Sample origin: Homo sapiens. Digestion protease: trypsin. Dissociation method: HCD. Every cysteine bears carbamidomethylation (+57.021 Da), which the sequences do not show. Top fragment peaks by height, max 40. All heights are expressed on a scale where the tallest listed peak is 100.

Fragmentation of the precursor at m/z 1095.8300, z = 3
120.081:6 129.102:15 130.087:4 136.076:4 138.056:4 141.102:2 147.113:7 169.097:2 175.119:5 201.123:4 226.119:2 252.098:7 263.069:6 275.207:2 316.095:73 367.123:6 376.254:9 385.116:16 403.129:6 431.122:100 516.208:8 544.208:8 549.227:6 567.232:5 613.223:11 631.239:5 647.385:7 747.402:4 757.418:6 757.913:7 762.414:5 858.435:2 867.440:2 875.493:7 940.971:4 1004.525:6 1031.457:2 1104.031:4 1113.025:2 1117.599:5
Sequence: QGMDLSAN(+0.98)QDEETDQETFQLEIDRDTKK, 25%; else QGMDLSANQ(+0.98)DEETDQETFQLEIDRDTKK, 25%; else QGMDLSANQDEETDQETFQLEIDRDTKK with an M+1 precursor, 20%; else Q(+0.98)GMDLSANQDEETDQETFQLEIDRDTKK, 15%
Neutral mass: 3284.468 Da
What each peak is for the first candidate: 147.113 -> y1; 275.207 -> y2; 376.254 -> y3; 647.385 -> y5; 762.414 -> y6; 875.493 -> y7; 1004.525 -> y8; 1117.599 -> y9; 747.402 -> y12++; 1113.025 -> y18++; 129.102 -> y1-H2O; 130.087 -> y1-NH3; 867.440 -> y14-NH3++; 1104.031 -> y18-H2O++; 120.081 -> imm. F